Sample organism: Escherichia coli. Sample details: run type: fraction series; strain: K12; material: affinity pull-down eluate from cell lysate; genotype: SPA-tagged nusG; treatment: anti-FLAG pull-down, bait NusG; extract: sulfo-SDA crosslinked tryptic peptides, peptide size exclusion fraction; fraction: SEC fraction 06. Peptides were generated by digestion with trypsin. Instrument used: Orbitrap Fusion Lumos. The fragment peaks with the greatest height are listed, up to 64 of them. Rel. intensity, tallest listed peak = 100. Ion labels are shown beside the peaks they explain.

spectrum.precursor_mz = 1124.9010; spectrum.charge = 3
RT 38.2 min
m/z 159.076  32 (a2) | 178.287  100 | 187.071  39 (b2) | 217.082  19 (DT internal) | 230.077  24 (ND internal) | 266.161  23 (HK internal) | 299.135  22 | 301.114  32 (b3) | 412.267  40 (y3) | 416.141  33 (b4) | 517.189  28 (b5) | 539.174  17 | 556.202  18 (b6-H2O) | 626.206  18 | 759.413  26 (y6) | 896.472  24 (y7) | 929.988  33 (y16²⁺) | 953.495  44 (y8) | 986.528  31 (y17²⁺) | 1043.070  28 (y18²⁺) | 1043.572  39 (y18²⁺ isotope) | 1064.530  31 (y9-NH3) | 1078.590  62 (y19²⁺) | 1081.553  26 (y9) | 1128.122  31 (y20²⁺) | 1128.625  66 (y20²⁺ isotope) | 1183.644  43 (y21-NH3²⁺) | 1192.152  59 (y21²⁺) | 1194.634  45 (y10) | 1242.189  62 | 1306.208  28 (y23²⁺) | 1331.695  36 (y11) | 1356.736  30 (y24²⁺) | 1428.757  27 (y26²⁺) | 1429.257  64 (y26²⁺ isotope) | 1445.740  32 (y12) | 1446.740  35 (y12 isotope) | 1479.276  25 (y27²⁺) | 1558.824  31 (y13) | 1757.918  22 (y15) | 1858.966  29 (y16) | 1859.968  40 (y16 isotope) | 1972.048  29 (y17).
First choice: DANDTGSTEVQVALLTAQINHLQGHFAEHKK [99%]
Elemental formula: C145H230N44O49; Calculated mass: 3371.6858 Da; Intensity explained: 86%; Cleavages seen: 22 of 30; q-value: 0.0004; Protein's organism: Escherichia coli; Precursor neutral mass: 3371.681 Da